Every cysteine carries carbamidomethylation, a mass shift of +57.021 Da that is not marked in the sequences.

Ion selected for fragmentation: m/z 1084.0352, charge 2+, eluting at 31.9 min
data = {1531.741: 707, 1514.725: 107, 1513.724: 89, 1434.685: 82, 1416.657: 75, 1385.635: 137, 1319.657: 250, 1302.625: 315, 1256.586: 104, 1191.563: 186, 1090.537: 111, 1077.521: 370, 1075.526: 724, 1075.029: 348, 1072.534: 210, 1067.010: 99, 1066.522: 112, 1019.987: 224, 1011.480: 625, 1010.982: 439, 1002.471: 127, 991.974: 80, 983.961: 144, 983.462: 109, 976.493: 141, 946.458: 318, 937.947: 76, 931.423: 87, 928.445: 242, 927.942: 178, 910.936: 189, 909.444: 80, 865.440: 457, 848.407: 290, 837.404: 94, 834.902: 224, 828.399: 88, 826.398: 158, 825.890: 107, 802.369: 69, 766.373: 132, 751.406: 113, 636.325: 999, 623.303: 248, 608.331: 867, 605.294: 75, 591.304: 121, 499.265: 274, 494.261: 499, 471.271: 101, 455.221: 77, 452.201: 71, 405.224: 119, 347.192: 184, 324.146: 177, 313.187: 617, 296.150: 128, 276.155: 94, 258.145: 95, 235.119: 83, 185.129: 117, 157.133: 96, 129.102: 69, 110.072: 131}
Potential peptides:
- ALQWHPDKNPDNKEFAEK 99%
Modified residues: none | Chemical formula: C97H143N27O30 | Monoisotopic mass: 2166.0494 Da | Precursor mass error: +3.0 ppm | Bond coverage: 15 of 17 | From protein: DnaJ homolog subfamily B member 2 (DNAJB2, P25686) | Residues: 27-44 | Species: Homo sapiens | Measured neutral mass: 2166.056 Da
Peak assignments: 110.072 is H immonium, 129.102 is y1-H2O, 157.133 is a2, 185.129 is b2, 235.119 is int. HP, 258.145 is y2-H2O, 276.155 is y2, 296.150 is int. WH-CO, 313.187 is b3, 324.146 is int. WH, 347.192 is y3, 452.201 is int. QWH, 455.221 is int. PDKN, 471.271 is a4, 494.261 is y4, 499.265 is b4, 605.294 is y5-H2O, 608.331 is a5, 623.303 is y5, 636.325 is b5, 751.406 is y6, 766.373 is y13++, 825.890 is y14-H2O++, 826.398 is y14-H2O++ isotope, 828.399 is b14-H2O++, 834.902 is y14++, 837.404 is b14++, 848.407 is b7, 865.440 is y7, 910.936 is b15++, 927.942 is y15++, 928.445 is y15++ isotope, 937.947 is b16-NH3++, 946.458 is b16++, 976.493 is b8, 983.462 is y16-NH3++, 983.961 is y16-NH3++ isotope, 991.974 is y16++, 1002.471 is b17-NH3++, 1010.982 is b17++, 1011.480 is b17++ isotope, 1072.534 is b9-H2O, 1075.029 is precursor-H2O++, 1075.526 is precursor-NH3++, 1077.521 is y9, 1090.537 is b9, 1191.563 is y10, 1302.625 is b11, 1319.657 is y11, 1416.657 is b12, 1434.685 is y12, 1513.724 is y13-H2O, 1514.725 is y13-H2O isotope, 1531.741 is y13

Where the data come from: The sample material stems from Homo sapiens. Enzymatic digestion was performed using trypsin. Fragmented using HCD.